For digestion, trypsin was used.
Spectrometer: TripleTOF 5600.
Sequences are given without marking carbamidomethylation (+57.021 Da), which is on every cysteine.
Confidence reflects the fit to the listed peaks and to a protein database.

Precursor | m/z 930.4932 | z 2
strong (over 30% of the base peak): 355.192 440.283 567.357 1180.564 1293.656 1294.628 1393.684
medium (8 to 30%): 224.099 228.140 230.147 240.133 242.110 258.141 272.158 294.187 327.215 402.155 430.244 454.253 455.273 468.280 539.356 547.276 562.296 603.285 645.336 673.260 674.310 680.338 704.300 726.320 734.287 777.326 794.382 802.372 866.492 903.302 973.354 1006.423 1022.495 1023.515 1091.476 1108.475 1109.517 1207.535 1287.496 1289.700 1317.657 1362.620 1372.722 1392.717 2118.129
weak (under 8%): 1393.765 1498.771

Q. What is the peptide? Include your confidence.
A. LPSGLVIASLDNYSPASR
Conf.: firm
Other contenders: none in contention

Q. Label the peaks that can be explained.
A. 355.192 = b4, 430.244 = y4, 468.280 = b5, 539.356 = a6, 567.357 = b6, 680.338 = y6, 794.382 = y7, 1022.495 = y9, 1109.517 = y10, 1180.564 = y11, 1293.656 = y12, 1392.717 = y13

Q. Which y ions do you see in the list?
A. y4, y6, y7, y9, y10, y11, y12 and y13.

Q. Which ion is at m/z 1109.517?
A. mz=1109.517; ion=y10; description=the last 10 residues (SLDNYSPASR), charge 1+

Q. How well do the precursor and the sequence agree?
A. Since the calculated m/z is 930.4967, the error works out to -3.8 ppm.